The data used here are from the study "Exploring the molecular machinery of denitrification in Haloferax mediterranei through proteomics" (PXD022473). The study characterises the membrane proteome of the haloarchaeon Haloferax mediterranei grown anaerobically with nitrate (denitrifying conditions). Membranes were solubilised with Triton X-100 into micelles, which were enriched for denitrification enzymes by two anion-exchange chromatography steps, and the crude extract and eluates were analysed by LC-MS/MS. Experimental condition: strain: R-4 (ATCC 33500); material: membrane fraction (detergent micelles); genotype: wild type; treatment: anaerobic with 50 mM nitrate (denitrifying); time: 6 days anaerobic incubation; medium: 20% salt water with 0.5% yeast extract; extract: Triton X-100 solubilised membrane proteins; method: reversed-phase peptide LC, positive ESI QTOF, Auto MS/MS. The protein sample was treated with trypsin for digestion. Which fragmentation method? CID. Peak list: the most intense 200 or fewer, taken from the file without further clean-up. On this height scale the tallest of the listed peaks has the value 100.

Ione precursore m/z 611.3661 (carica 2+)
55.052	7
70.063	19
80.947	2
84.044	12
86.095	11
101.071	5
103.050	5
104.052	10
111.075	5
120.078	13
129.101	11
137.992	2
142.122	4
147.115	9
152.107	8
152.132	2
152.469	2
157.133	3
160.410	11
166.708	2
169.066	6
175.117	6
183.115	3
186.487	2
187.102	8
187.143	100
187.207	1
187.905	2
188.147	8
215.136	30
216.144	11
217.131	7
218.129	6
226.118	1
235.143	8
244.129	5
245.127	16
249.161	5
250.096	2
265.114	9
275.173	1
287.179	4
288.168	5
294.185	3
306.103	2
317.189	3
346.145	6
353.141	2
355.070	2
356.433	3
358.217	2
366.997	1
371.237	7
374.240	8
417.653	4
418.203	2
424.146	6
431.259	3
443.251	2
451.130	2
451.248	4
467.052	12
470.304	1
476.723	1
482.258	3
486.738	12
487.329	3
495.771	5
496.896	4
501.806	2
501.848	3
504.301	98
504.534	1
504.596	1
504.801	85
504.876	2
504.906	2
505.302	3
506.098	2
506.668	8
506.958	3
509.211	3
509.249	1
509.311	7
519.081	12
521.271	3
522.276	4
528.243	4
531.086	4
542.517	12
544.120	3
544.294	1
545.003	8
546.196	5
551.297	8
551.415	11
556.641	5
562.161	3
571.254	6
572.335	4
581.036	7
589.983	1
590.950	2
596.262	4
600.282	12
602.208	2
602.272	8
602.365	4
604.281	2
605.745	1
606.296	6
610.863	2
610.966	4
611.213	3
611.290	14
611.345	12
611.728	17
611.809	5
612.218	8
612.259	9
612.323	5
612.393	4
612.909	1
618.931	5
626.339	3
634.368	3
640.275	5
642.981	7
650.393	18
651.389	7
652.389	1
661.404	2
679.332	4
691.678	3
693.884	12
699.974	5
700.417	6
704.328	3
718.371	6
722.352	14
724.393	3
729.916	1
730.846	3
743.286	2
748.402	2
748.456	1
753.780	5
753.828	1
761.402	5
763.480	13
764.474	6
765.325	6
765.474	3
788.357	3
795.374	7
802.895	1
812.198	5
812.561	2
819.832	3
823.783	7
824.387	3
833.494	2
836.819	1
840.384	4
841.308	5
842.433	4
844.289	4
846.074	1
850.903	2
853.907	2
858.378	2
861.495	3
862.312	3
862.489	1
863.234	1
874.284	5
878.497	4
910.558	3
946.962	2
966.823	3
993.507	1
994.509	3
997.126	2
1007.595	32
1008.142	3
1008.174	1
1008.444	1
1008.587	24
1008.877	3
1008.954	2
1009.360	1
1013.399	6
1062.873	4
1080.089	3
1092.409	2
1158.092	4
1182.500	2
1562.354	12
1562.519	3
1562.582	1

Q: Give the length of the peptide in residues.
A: A total of 10 residues.

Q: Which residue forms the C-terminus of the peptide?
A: Lysine, written K.

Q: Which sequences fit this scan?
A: TLPFLYILNK
Certainty: highly likely
Other contenders: n/a

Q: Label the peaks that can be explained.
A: {"70.06": "imm P", "86.10": "imm L/I", "120.08": "imm F", "129.10": "y1-H2O", "147.12": "y1", "187.14": "a2", "188.15": "a2 isotope", "215.14": "b2", "244.13": "y2-NH3", "245.13": "int(PF)", "294.19": "b3-H2O", "317.19": "y5-NH3 2+", "374.24": "y3", "470.30": "y4-NH3", "487.33": "y4", "504.30": "y8 2+", "504.80": "y8 2+ isotope", "505.30": "y8 2+ 2nd isotope", "572.34": "b5", "602.37": "p-H2O 2+", "650.39": "y5", "763.48": "y6", "910.56": "y7", "1007.60": "y8"}

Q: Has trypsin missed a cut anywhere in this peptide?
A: Count: 0.

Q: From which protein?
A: ABC transporter substrate-binding protein (BM92_18060, A0A059TYS0), residues 196 to 205 (other genes whose proteins hold it: 1).

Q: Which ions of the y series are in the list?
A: y1, y3, y4, y5, y6, y7 and y8.

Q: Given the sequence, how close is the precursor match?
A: The error is +0.6 ppm, given a calculated m/z of 611.3657.